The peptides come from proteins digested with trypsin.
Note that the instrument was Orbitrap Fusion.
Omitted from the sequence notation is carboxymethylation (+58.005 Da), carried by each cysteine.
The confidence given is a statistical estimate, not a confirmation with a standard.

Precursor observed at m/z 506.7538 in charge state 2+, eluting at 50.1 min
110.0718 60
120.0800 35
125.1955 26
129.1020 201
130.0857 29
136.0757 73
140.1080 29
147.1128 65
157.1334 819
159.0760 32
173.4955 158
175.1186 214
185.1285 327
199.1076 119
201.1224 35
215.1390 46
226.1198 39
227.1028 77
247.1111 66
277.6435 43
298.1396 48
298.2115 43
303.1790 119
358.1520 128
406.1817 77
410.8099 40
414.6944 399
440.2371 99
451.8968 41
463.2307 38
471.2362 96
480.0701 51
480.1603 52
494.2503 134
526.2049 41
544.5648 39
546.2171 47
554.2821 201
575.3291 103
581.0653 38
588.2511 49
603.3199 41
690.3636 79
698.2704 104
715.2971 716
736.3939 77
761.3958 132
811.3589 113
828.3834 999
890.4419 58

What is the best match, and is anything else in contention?
1. AILCNHQR (0.99)

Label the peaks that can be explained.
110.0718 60 imm(H)
120.0800 35 none
125.1955 26 none
129.1020 201 none
130.0857 29 none
136.0757 73 none
140.1080 29 none
147.1128 65 none
157.1334 819 a(2)
159.0760 32 none
173.4955 158 none
175.1186 214 y(1)
185.1285 327 b(2)
199.1076 119 none
201.1224 35 none
215.1390 46 none
226.1198 39 none
227.1028 77 none
247.1111 66 none
277.6435 43 y(4)^2+
298.1396 48 none
298.2115 43 b(3)
303.1790 119 y(2)
358.1520 128 y(5)^2+
406.1817 77 y(6)-NH3^2+
410.8099 40 none
414.6944 399 y(6)^2+
440.2371 99 y(3)
451.8968 41 none
463.2307 38 none
471.2362 96 y(7)^2+
480.0701 51 none
480.1603 52 none
494.2503 134 none
526.2049 41 none
544.5648 39 none
546.2171 47 none
554.2821 201 y(4)
575.3291 103 none
581.0653 38 none
588.2511 49 none
603.3199 41 none
690.3636 79 none
698.2704 104 y(5)-NH3
715.2971 716 y(5)
736.3939 77 none
761.3958 132 none
811.3589 113 y(6)-NH3
828.3834 999 y(6)
890.4419 58 none